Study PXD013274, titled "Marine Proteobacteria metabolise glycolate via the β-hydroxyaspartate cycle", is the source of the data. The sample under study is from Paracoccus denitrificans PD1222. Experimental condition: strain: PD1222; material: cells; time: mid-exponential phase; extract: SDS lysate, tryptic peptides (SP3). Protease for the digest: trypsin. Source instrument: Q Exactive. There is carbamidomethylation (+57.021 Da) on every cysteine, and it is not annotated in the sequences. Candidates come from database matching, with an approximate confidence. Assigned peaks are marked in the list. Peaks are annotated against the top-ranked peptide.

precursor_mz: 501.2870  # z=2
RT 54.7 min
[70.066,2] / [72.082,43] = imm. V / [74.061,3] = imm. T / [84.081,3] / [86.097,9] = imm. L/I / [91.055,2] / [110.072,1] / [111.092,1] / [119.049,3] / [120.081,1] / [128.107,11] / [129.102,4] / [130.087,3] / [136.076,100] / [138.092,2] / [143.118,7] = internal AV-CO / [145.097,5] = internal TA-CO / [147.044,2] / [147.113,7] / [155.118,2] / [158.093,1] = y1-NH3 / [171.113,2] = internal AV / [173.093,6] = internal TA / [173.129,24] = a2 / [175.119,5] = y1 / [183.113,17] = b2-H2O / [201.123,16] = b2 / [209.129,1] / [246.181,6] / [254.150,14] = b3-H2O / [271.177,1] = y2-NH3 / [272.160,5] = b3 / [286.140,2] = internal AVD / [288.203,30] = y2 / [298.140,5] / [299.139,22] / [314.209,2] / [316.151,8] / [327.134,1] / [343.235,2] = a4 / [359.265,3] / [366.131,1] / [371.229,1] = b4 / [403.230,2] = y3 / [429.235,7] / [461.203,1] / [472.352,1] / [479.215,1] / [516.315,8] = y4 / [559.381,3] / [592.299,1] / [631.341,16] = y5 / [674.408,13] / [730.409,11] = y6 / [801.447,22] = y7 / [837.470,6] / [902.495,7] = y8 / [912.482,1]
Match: VTAVDIDLR, near certain, 99%
From protein: Activator of Hsp90 ATPase 1 family protein (Pden_1215, A1B1C6); Protein positions: 45-53; Organism: Paracoccus denitrificans; Neutral mass: 1000.559 Da; Residues whose order the peaks leave open: none
Likely interfering peptide: YYDSLLVK/2 at m/z 500.77, with y1 (147.113); y2 (246.181); b2 (327.134); y3 (359.265); y4 (472.352); y5 (559.381); y6 (674.408); y7 (837.470)